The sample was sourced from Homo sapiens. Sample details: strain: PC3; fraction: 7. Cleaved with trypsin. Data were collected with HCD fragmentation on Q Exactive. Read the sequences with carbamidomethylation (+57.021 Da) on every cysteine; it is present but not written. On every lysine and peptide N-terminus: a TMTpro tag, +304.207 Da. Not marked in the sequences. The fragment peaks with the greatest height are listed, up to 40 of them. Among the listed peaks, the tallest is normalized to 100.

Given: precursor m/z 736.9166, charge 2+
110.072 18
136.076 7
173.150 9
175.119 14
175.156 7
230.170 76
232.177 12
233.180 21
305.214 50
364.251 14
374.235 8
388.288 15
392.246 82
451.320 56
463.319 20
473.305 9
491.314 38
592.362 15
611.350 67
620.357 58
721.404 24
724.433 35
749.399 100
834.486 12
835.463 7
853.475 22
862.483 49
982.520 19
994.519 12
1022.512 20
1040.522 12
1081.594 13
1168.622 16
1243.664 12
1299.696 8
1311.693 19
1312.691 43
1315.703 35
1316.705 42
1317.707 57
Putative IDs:
1. SVEELCK [0.99]
Modifications: only the fixed ones; Chemical formula: C51[13C]14H111N11[15N]4O20S; Precursor error: -1.0 ppm; Matched intensity: 63%; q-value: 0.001; Precursor neutral mass: 1471.819 Da; Termini: one end was not made by the enzyme; Residues whose order the peaks leave open: none
Labelled peaks:
749.399: b4
392.246: b1
611.350: y2
620.357: b3
451.320: y1
305.214: cleaved tag
862.483: b5
491.314: b2
724.433: y3
721.404: a4
853.475: y4
463.319: a2
1022.512: b6
982.520: y5
592.362: a3
364.251: a1
1081.594: y6
994.519: a6
834.486: a5
473.305: b2-H2O
835.463: y4-H2O